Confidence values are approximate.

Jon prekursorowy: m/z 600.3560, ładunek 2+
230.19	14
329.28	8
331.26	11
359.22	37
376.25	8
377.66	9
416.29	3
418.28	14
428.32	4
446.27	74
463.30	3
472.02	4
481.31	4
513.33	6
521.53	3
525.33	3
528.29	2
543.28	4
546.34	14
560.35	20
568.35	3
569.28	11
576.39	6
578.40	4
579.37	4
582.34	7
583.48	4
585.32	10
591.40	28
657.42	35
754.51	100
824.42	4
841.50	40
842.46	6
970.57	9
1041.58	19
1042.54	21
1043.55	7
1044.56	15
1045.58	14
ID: [TMT6plex]-ESPPPSK[TMT6plex], probability 99%
Formula: C48[13C]8H92N10[15N]2O16
Monoisotopic mass: 1198.6963 Da
Intensity explained: 69%
Cleavages seen: 6 of 6
Protein match: Leupaxin (LPXN, O60711)
Precursor neutral mass: 1198.697 Da
Stretches of unproven order: none
Peak labels: {"y5": 754.51, "b2": 446.27, "y6": 841.50, "b1": 359.22, "y4": 657.42, "parent-H2O++": 591.40, "y3": 560.35, "a2": 418.28, "a1": 331.26, "y5++": 377.66, "y1": 376.25, "y4++": 329.28, "y6 isotope": 842.46, "b3": 543.28, "b2-H2O": 428.32, "b6": 824.42, "b3-H2O": 525.33, "y2": 463.30}

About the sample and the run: Sample origin: Homo sapiens. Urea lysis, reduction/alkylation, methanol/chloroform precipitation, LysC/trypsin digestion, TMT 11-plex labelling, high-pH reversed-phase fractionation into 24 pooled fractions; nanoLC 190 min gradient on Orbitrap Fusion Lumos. Recorded for this sample: run type: fraction series; strain: Jurkat; material: cells; health: T-cell acute lymphoblastic leukemia cell line; time: 4 hours; tmt channels: vehicle (DMSO) x3, ALV1 1 µM, ALV2 1 µM; fraction: 3. The protease here was trypsin. Spectra were recorded on Orbitrap Fusion Lumos using CID fragmentation. Fragments were measured at unit resolution, so match them within 0.5 m/z.